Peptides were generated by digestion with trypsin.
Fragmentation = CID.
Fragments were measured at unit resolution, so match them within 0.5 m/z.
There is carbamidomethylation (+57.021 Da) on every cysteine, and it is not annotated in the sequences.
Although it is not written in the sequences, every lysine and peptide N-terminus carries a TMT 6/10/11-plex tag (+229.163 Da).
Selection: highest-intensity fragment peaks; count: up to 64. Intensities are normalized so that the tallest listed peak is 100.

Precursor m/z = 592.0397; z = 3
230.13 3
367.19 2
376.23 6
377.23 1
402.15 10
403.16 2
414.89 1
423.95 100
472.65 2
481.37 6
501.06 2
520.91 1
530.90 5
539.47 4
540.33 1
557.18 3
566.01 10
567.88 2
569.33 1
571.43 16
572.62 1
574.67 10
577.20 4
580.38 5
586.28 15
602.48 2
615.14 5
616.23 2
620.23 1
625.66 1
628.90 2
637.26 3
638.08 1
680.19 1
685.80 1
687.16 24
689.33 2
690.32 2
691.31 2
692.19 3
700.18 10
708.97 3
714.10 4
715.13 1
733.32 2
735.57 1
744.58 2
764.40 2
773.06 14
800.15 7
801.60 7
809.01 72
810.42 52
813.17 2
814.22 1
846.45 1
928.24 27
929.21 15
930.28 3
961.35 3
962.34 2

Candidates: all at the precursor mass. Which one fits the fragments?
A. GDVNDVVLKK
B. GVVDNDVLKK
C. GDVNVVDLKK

C (GDVNVVDLKK). Counting the matched b and y ions gives 14 for A, 10 for B and 19 for C.

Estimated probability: 0.99
Explained peaks: y1 +K at 376.23, y3^2+ +LK at 423.95, y4 +D at 961.35, y4^2+ at 481.37, y5^2+ +V at 530.90, y6^2+ +V at 580.38, y7^2+ +N at 637.26, y8^2+ +V at 687.16, b2 +GD at 402.15, b4 +VN at 615.14, b5 +V at 714.10, b6 +V at 813.17, b7 +D at 928.24, b9^2+ +LK at 700.18, y6-H2O^2+ at 571.43, prec-H2O^3+ at 586.28, y1 M+1 at 377.23, b2 M+1 at 403.16, b4 M+1 at 616.23, b5 M+1 at 715.13, b6 M+1 at 814.22, b7 M+1 at 929.21, y4 M+1 at 962.34